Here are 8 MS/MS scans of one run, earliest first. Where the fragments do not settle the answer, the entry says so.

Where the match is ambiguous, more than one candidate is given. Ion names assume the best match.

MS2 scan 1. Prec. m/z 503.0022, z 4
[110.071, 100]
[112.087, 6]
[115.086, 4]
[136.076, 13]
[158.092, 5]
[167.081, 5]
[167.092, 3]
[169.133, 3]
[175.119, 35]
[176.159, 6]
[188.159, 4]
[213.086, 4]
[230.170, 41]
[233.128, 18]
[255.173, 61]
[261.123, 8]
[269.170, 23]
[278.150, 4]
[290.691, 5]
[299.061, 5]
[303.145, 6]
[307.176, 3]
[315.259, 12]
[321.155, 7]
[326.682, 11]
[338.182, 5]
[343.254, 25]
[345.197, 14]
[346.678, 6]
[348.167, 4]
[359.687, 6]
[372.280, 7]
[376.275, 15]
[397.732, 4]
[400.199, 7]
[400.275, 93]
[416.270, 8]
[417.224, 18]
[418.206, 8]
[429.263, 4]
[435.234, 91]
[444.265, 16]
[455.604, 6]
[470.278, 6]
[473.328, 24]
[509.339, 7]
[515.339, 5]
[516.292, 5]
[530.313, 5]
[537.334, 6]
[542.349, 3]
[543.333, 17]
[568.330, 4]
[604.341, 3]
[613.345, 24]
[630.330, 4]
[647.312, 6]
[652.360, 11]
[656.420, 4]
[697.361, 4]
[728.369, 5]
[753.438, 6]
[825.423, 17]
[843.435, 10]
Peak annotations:
110.071 → imm. H
400.275 → b2
435.234 → y3
230.170 → intact tag
175.119 → y1
343.254 → b1
269.170 → b3++
233.128 → internal PY-CO
417.224 → y3-H2O
136.076 → imm. Y
315.259 → a1
326.682 → b4++
652.360 → b4
843.435 → y7-H3PO4
418.206 → y3-NH3
261.123 → internal PY
372.280 → a2
321.155 → y2-NH3
509.339 → a3
537.334 → b3
112.087 → imm. R-NH3
647.312 → y5
338.182 → y2
158.092 → y1-NH3
630.330 → y10-H3PO4++
213.086 → internal DP
Top hit: [TMT6plex]-LGHDPYRLT[Phospho]PDPYR [high]
Molecular formula: C85[13C]4H135N23[15N]O27P
Intensity explained: 64%
Bond coverage: 8 of 13
Protein: Protein SON (SON, P18583)
Neutral mass: 2007.980 Da

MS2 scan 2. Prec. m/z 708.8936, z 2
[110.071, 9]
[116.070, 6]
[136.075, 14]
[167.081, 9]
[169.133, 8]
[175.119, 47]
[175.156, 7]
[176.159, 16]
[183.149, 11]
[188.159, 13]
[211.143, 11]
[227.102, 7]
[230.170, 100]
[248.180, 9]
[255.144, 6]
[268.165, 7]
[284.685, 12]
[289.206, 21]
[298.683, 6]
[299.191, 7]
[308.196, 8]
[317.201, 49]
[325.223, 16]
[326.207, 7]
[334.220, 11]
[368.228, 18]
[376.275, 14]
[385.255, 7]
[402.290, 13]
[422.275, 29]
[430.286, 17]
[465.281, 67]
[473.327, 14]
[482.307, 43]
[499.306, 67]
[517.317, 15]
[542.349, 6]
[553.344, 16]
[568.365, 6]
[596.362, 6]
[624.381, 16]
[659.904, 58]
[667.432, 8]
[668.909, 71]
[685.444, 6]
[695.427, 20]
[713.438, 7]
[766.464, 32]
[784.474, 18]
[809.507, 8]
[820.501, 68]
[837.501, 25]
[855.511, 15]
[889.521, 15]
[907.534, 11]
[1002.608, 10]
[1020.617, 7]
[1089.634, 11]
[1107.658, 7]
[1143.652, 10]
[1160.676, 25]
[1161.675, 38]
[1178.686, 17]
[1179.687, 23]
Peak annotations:
230.170 → intact tag
820.501 → y8
465.281 → y4-NH3
499.306 → b3-H3PO4
659.904 → precursor-H3PO4++
317.201 → b1
175.119 → y1
482.307 → y4
766.464 → b6-H3PO4
837.501 → b7-H3PO4
289.206 → a1
695.427 → b5-H3PO4
368.228 → y3-NH3
430.286 → b2
624.381 → y6
553.344 → y5
889.521 → y9-H3PO4
402.290 → a2
211.143 → internal PL
183.149 → internal PL-CO
1002.608 → y10-H3PO4
308.196 → internal PPL
268.165 → internal PVA
385.255 → y3
596.362 → b4-H3PO4
Top hit: [TMT6plex]-SLS[Phospho]PVAAPPLR [high]
Molecular formula: C58[13C]4H107N15[15N]O19P
Intensity explained: 59%
Bond coverage: 8 of 10
Protein: Putative RNA-binding protein 15B (RBM15B, Q8NDT2)
Neutral mass: 1415.773 Da

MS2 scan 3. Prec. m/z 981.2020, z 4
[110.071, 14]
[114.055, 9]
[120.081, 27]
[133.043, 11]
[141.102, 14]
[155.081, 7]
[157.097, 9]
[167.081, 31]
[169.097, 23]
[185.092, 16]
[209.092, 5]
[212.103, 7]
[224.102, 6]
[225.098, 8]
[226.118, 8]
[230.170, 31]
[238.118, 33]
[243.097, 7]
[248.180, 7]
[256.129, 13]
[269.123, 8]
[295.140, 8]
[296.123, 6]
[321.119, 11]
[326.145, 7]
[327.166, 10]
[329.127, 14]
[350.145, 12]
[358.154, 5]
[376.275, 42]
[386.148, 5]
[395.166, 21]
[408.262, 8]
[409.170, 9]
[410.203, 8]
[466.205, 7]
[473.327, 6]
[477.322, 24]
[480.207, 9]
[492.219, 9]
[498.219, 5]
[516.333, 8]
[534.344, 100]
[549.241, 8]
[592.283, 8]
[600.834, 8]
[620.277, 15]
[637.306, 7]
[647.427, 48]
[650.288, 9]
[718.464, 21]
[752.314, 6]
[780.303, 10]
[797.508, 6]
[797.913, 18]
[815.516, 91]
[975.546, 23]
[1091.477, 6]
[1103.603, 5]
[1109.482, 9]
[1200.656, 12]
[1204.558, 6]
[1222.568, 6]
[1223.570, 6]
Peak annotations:
534.344 → y3
815.516 → y6
647.427 → y4
376.275 → y1
238.118 → internal PSA-H2O
167.081 → internal PS-H2O
230.170 → intact tag
120.081 → imm. F
477.322 → y2
169.097 → internal AP
975.546 → y7
718.464 → y5
797.913 → y16-H3PO4++
185.092 → internal PS
141.102 → internal AP-CO
110.071 → imm. H
329.127 → internal AC[Carbamidomethyl]P
256.129 → internal PSA
1200.656 → y10
133.043 → imm. C(cam)
327.166 → internal PSAA
157.097 → internal PS-CO
409.170 → b4-H2O
1109.482 → b11
114.055 → b1
480.207 → b5-H2O
408.262 → y6++
269.123 → internal PGGG
600.834 → y10++
225.098 → internal SH
516.333 → y3-H2O
226.118 → internal APG
410.203 → internal PSAPG
155.081 → internal PG
212.103 → internal PGG
243.097 → b2
326.145 → internal PGGGG
1223.570 → b12 13C
1204.558 → b12-H2O
797.508 → y6-H2O
1091.477 → b11-H2O
1222.568 → b12
498.219 → b5
386.148 → internal PGAC[Carbamidomethyl]
1103.603 → y9
Top hit: [Acetyl]-AEPSAATQSHSISSSSFGAEPSAPGGGGS[Phospho]PGAC[Carbamidomethyl]PALGTK[TMT6plex] [medium]
Neutral mass: 3920.779 Da

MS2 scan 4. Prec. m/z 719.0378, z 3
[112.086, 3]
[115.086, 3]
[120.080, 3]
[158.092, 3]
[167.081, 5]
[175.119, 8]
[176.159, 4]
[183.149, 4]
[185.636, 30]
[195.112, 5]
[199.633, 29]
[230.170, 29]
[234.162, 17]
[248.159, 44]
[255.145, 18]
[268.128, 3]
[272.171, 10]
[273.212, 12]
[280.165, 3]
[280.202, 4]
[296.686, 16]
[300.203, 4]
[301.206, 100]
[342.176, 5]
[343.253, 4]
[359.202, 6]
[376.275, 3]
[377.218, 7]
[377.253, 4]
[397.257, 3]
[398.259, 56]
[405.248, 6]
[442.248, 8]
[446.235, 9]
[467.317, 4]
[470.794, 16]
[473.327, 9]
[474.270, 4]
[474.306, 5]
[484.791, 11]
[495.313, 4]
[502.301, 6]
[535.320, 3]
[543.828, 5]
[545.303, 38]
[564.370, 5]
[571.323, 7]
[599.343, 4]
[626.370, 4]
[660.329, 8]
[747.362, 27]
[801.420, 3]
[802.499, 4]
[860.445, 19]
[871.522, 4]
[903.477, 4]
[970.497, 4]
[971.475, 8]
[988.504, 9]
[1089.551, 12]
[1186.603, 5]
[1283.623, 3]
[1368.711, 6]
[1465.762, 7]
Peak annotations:
301.206 → b1
398.259 → b2
545.303 → y5
230.170 → intact tag
747.362 → y7
860.445 → y8
255.145 → y2-NH3
1089.551 → y10
273.212 → a1
272.171 → y2
988.504 → y9
446.235 → y4
971.475 → y9-NH3
660.329 → y6
175.119 → y1
1465.762 → y14-H3PO4
502.301 → internal PPPPI
359.202 → y3
1368.711 → y13-H3PO4
405.248 → internal PPPI
195.112 → internal PP
1186.603 → y11
342.176 → y3-NH3
495.313 → b3
871.522 → b7-H3PO4
970.497 → y9-H2O
467.317 → a3
802.499 → b6
158.092 → y1-NH3
112.086 → imm. R-NH3
Top hit: [TMT6plex]-APPPPIS[Phospho]PTQLSDVSSPR [high]
Molecular formula: C89[13C]4H153N23[15N]O32P
Intensity explained: 60%
Bond coverage: 15 of 17
Protein: Ankycorbin (RAI14, Q9P0K7)
Neutral mass: 2154.092 Da

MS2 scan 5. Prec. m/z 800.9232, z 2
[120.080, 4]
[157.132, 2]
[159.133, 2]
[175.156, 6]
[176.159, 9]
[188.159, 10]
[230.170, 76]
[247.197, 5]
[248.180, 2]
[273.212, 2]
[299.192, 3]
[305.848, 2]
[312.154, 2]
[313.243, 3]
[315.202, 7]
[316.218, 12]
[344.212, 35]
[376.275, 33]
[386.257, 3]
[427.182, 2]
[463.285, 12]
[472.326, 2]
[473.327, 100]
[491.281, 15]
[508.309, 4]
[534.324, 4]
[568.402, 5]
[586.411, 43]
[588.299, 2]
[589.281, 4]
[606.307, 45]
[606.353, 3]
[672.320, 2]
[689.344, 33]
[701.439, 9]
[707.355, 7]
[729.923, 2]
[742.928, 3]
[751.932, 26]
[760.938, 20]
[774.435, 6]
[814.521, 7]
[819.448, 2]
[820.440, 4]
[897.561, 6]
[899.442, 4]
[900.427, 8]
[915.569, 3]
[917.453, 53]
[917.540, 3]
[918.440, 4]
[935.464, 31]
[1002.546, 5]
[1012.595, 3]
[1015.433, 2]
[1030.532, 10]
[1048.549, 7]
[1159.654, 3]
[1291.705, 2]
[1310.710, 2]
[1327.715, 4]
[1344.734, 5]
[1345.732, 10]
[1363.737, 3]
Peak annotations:
473.327 → y2
230.170 → intact tag
917.453 → b6-H3PO4
606.307 → b3
586.411 → y3
344.212 → b1
689.344 → b4-H3PO4
376.275 → y1
751.932 → precursor-H3PO4++
491.281 → b2
463.285 → a2
316.218 → a1
1030.532 → b7-H3PO4
701.439 → y4
814.521 → y5
897.561 → y6-H3PO4
568.402 → y3-H2O
589.281 → b3-NH3
120.080 → imm. F
1159.654 → y8-H3PO4
1015.433 → b6
588.299 → b3-H2O
Top hit: [TMT6plex]-NFDT[Phospho]LDLPK[TMT6plex] [high]
Molecular formula: C64[13C]8H116N13[15N]2O23P
Intensity explained: 72%
Bond coverage: 8 of 8
Protein: Splicing regulator ARVCF (ARVCF, O00192)
Neutral mass: 1599.832 Da

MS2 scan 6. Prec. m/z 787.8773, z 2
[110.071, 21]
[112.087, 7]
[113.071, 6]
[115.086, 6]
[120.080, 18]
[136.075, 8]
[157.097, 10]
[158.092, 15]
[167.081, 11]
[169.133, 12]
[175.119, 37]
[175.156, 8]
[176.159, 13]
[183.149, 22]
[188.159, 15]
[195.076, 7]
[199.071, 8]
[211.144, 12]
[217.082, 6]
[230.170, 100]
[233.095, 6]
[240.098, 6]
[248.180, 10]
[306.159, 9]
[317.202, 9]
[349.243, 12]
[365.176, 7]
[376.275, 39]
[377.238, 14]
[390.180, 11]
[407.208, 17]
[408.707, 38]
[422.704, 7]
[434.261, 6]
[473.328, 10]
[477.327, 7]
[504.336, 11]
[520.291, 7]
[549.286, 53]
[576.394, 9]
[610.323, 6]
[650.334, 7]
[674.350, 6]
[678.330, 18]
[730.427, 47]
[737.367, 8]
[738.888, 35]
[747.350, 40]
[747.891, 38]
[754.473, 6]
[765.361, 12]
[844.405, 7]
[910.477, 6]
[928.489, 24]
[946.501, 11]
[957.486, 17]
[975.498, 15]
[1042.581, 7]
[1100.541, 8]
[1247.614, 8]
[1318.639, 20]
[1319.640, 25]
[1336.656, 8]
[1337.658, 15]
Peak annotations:
230.170 → intact tag
549.286 → b3
730.427 → y6
747.350 → b5-H3PO4
175.119 → y1
738.888 → precursor-H3PO4++
928.489 → y8-H3PO4
120.080 → imm. F
678.330 → b4
407.208 → y3
957.486 → b7-H3PO4
158.092 → y1-NH3
377.238 → b1
349.243 → a1
390.180 → y3-NH3
306.159 → y2
1100.541 → y10-H3PO4
844.405 → b6-H3PO4
112.087 → imm. R-NH3
520.291 → y4
650.334 → a4
434.261 → b2
Top hit: [TMT6plex]-FGDES[Phospho]PLLTMR [high]
Molecular formula: C63[13C]4H109N15[15N]O23PS
Intensity explained: 50%
Bond coverage: 9 of 10
Protein: BTB/POZ domain-containing protein 7 (BTBD7, Q9P203)
Neutral mass: 1573.740 Da

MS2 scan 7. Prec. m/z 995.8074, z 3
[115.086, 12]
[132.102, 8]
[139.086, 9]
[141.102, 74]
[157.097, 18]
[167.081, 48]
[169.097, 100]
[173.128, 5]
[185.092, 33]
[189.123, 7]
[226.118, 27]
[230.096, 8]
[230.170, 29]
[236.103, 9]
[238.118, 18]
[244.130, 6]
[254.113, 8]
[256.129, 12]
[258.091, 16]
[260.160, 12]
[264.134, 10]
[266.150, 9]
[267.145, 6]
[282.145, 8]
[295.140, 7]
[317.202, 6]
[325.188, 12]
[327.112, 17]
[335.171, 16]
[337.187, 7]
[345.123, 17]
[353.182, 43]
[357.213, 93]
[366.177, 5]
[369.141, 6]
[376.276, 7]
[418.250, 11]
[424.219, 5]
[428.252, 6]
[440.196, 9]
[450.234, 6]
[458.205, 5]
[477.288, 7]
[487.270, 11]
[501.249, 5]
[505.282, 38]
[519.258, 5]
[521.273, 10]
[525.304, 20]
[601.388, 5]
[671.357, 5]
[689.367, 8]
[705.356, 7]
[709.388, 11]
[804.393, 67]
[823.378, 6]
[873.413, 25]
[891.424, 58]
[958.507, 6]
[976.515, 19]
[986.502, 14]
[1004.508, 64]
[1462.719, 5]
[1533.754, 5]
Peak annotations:
169.097 → internal PA
357.213 → y4
141.102 → internal PA-CO
804.393 → b6
1004.508 → b8
891.424 → b7
167.081 → internal SP-H2O
353.182 → internal SPAP
505.282 → b3
185.092 → internal SP
230.170 → intact tag
226.118 → internal PAG
873.413 → b7-H2O
525.304 → y6
976.515 → a8
157.097 → internal SP-CO
238.118 → internal SPA-H2O
327.112 → internal PC[Carbamidomethyl]S-H2O
345.123 → internal PC[Carbamidomethyl]S
258.091 → internal PC[Carbamidomethyl]
986.502 → b8-H2O
256.129 → internal SPA
260.160 → y3
709.388 → y8
487.270 → b3-H2O
418.250 → b2
521.273 → internal PAPSPA
264.134 → internal PSP-H2O
266.150 → internal PAP
282.145 → internal PSP
689.367 → b5
230.096 → internal PC[Carbamidomethyl]-CO
132.102 → y1
477.288 → a3
189.123 → y2
337.187 → internal PAPA
317.202 → b1
450.234 → internal PAPSP
428.252 → y5
671.357 → b5-H2O
458.205 → internal SLPC[Carbamidomethyl]
Top hit: [TMT6plex]-STSPSDSLPC[Carbamidomethyl]SLAGSPAPS[Phospho]PAPSPAPAGL [low] or [TMT6plex]-STSPSDSLPC[Carbamidomethyl]SLAGS[Phospho]PAPSPAPSPAPAGL [very low] or [TMT6plex]-STSPSDSLPC[Carbamidomethyl]S[Phospho]LAGSPAPSPAPSPAPAGL [very low] or [TMT6plex]-STSPSDSLPC[Carbamidomethyl]SLAGSPAPSPAPS[Phospho]PAPAGL [very low]
Protein: Krueppel-like factor 16 (KLF16, Q9BXK1)
Neutral mass: 2984.400 Da

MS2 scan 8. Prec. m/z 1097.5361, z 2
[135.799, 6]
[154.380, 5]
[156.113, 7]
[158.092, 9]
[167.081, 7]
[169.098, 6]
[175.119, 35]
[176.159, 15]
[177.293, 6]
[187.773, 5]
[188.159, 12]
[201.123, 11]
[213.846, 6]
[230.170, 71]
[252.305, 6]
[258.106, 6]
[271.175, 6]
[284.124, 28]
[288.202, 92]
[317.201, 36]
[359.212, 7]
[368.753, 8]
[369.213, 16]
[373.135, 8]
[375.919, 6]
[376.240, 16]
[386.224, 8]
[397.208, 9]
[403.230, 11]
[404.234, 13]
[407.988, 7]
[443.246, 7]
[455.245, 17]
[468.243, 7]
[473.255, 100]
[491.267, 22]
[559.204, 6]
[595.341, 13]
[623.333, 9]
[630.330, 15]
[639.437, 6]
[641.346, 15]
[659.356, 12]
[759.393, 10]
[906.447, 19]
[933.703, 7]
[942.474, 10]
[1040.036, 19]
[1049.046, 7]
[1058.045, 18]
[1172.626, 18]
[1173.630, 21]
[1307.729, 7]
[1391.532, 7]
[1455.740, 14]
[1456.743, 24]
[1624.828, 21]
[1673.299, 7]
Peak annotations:
473.255 → b3-H3PO4
288.202 → y2
230.170 → intact tag
317.201 → b1
175.119 → y1
284.124 → internal PAD
1456.743 → y13 13C
1173.630 → y10 13C
1172.626 → y10
376.240 → a2
641.346 → b5-H3PO4
1455.740 → y13
404.234 → b2
201.123 → internal TV
403.230 → y3
759.393 → y6
158.092 → y1-NH3
397.208 → internal PADI
386.224 → b2-H2O
373.135 → internal QED
468.243 → internal PADIA
271.175 → y2-NH3
258.106 → internal QE
169.098 → internal PA
Top hit: [TMT6plex]-SSS[Phospho]PAPADIAQTVQEDLR [fairly high] or [TMT6plex]-SSSPAPADIAQT[Phospho]VQEDLR [very low]
Molecular formula: C86[13C]4H150N24[15N]O36P
Intensity explained: 62%
Bond coverage: 8 of 17
Protein: Ras GTPase-activating protein-binding protein 1 (G3BP1, Q13283)
Neutral mass: 2193.058 Da

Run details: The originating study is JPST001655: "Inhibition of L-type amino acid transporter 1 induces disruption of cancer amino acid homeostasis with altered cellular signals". Source species: Homo sapiens. Sample details: material: biliary tract cancer cells; strain: KKU-213; time: 30 min; extract: Fe(III)-IMAC phosphopeptide enrichment. Enzyme used for proteolysis: trypsin. The peptides were measured on Q Exactive.